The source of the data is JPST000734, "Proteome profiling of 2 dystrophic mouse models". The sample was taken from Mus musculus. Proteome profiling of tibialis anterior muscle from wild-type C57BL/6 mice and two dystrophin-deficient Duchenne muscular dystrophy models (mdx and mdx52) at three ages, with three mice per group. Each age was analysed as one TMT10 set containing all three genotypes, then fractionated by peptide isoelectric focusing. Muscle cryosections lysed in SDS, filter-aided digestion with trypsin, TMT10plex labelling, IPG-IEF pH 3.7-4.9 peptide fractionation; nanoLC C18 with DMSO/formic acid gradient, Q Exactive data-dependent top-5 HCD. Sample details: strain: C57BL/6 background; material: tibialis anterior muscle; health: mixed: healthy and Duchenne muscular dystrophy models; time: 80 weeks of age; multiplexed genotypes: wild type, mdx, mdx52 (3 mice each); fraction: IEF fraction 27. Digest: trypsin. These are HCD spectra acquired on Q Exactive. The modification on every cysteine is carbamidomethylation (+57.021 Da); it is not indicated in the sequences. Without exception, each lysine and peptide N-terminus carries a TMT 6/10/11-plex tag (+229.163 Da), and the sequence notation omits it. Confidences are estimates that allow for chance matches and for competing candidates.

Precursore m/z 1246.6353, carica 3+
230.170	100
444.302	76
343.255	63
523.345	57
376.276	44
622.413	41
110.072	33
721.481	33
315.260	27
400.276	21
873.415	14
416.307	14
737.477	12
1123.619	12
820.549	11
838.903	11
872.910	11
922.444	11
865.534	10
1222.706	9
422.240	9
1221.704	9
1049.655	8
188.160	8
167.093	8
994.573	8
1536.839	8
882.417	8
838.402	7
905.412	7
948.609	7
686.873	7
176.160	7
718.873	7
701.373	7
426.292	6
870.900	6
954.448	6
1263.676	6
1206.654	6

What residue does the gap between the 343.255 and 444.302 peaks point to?
The gap comes to 101.047. The residue that fits is threonine (T), residue mass 101.048.

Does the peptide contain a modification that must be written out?
Yes, it is modified: oxidation on M9.

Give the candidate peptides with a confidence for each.
* LTPPVQEEM(ox)GHCDSVYLSEVGDTQVVVFK - confident, 99%

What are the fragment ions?
imm H = 110.072 | intact tag = 230.170 | a1 = 315.260 | b1 = 343.255 | y1 = 376.276 | a2 = 416.307 | internal PPVQ = 422.240 | b2-H2O = 426.292 | b2 = 444.302 | y2 = 523.345 | y3 = 622.413 | y4 = 721.481 | b5 = 737.477 | y5 = 820.549 | b6 = 865.534 | y6 = 948.609 | b15-H2O(2+) = 954.448 | b7 = 994.573 | y7 = 1049.655 | b8 = 1123.619 | b9-CH4SO = 1206.654 | y9 = 1221.704 | y9 iso1 = 1222.706 | b10-CH4SO = 1263.676 | y12 = 1536.839

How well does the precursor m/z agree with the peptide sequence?
With a calculated m/z of 1246.6317, the error comes to +2.9 ppm.

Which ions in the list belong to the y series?
y1, y2, y3, y4, y5, y6, y7, y9 and y12.